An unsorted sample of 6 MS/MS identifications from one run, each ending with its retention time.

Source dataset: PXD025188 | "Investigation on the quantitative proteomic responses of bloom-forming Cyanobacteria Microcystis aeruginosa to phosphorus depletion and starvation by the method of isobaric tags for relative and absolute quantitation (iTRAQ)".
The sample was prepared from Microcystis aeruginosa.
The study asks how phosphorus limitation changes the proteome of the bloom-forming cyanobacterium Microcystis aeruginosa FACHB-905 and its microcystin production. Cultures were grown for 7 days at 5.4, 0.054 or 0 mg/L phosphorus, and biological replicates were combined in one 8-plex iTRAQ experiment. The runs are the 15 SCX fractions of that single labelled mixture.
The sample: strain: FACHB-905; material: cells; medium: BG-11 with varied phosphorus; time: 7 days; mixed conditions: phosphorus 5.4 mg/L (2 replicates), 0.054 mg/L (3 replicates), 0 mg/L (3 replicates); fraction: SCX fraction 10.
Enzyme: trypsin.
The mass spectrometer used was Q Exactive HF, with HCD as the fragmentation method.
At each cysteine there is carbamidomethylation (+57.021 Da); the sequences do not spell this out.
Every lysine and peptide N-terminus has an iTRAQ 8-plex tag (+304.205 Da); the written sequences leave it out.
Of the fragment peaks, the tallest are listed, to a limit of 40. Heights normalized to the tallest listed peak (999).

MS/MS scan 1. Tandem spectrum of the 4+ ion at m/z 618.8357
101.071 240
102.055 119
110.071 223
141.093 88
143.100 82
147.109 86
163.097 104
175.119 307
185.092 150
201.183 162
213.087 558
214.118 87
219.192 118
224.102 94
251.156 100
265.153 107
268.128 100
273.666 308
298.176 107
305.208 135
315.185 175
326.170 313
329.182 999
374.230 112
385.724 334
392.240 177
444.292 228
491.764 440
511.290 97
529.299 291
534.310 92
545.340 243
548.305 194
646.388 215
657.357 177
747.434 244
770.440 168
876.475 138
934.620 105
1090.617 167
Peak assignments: 101.071 Imm-Q, 102.055 Imm-E, 110.071 Imm-H, 175.119 y1, 185.092 PD-CO internal, 213.087 PD internal, 265.153 b2(2+), 305.208 tag ion, 315.185 y6-NH3(2+), 326.170 LPD internal, 329.182 b3(2+), 385.724 b4(2+), 392.240 b1, 444.292 y4, 491.764 b6(2+), 511.290 b2-H2O, 529.299 b2, 545.340 y5, 548.305 b7(2+), 646.388 y6, 657.357 b3, 747.434 y7, 770.440 b4, 876.475 y8
First choice: SHQLPDIIGTTEETTTGIVR (0.99)
Eluted at 27.7 min

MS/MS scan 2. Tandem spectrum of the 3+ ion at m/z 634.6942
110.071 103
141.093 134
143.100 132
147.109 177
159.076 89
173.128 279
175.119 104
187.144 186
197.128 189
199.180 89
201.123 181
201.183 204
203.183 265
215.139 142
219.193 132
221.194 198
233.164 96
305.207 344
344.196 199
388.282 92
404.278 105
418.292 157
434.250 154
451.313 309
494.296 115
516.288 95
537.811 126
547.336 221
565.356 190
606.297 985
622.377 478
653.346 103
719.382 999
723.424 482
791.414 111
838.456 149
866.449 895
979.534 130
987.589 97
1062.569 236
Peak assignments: 159.076 TG internal, 173.128 TV-CO internal, 187.144 IT-CO internal, 197.128 IT-H2O internal, 201.123 TV internal, 215.139 IT internal, 305.207 tag ion, 434.250 b1, 451.313 y1, 565.356 y2, 606.297 b3, 622.377 y3, 719.382 b4, 723.424 y4, 838.456 a5, 866.449 b5, 979.534 b6, 1062.569 b7-H2O
First choice: EGDIFITVTGNK (0.99)
Eluted at 31.7 min

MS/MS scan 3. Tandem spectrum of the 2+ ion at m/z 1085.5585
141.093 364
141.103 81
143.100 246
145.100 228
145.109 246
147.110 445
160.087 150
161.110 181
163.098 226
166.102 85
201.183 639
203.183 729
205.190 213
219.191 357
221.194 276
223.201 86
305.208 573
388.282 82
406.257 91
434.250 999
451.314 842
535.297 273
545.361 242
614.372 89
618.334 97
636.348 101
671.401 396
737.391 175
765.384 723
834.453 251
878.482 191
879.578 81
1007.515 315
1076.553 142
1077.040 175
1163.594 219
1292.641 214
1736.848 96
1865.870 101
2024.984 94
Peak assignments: 305.208 tag ion, 406.257 a1, 434.250 b1, 451.314 y1, 535.297 b2, 614.372 y2, 618.334 b3-H2O, 636.348 b3, 671.401 y3, 737.391 a4, 765.384 b4, 834.453 y4, 878.482 b5, 1007.515 b6, 1076.553 y6, 1077.040 precursor-NH3(2+), 1163.594 y7, 1292.641 y8, 1736.848 y12
First choice: ETTEIESQNYGYK (0.99)
Eluted at 23.9 min

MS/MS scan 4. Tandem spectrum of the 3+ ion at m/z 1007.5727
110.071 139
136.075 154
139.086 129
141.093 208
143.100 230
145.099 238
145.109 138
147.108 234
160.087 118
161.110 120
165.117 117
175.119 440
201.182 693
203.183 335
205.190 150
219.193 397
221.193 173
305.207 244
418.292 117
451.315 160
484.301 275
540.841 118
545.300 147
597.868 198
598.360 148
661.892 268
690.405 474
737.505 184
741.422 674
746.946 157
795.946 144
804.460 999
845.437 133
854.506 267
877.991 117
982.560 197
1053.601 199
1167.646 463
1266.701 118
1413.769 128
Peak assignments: 175.119 y1, 484.301 b3(2+), 540.841 b4(2+), 545.300 y4, 597.868 b5(2+), 661.892 b6(2+), 690.405 b7(2+), 737.505 b1, 741.422 y6, 746.946 b8(2+), 795.946 b9-NH3(2+), 804.460 b9(2+), 854.506 y7, 877.991 b10(2+), 982.560 y8, 1053.601 y9, 1167.646 y10, 1266.701 y11, 1413.769 y12
First choice: KTEINQGLDFVNAQLPVLQER (0.99)
Eluted at 40.7 min

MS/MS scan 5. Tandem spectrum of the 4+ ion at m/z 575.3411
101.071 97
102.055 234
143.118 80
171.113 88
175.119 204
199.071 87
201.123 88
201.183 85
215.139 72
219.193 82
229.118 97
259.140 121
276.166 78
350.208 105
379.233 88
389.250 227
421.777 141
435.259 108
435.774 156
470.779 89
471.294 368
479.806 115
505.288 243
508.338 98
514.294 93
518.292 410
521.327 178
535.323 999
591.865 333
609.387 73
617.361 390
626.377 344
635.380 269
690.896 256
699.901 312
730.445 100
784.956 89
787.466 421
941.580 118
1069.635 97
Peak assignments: 101.071 Imm-Q, 102.055 Imm-E, 143.118 LG-CO internal, 171.113 LG internal, 175.119 y1, 201.123 LS internal, 215.139 LT internal, 229.118 VE internal, 259.140 y2-NH3, 276.166 y2, 379.233 b4(2+), 389.250 y3, 435.774 b5(2+), 471.294 b6(2+), 518.292 y4, 535.323 b7(2+), 591.865 b8(2+), 617.361 y5, 626.377 b9-H2O(2+), 635.380 b9(2+), 690.896 b10-H2O(2+), 699.901 b10(2+), 730.445 y6, 784.956 b12(2+), 787.466 y7, 941.580 b6, 1069.635 b7
First choice: ARPQIAQLSELGLVELTR (0.99)
Eluted at 39.9 min

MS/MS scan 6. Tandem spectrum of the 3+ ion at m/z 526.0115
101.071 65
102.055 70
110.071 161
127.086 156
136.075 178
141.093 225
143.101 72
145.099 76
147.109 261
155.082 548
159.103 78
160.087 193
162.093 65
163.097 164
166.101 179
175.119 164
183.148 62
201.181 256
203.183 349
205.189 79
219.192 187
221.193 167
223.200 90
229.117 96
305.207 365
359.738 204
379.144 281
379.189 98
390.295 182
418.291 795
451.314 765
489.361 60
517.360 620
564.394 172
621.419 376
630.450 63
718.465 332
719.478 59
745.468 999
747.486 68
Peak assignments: 127.086 PG-CO internal, 155.082 PG internal, 229.117 ID internal, 305.207 tag ion, 359.738 y4(2+), 390.295 a1, 418.291 b1, 451.314 y1, 489.361 a2, 517.360 b2, 564.394 y2, 621.419 y3, 630.450 b3, 718.465 y4, 745.468 b4
First choice: IVIDLPGIK (0.99)
Eluted at 36.5 min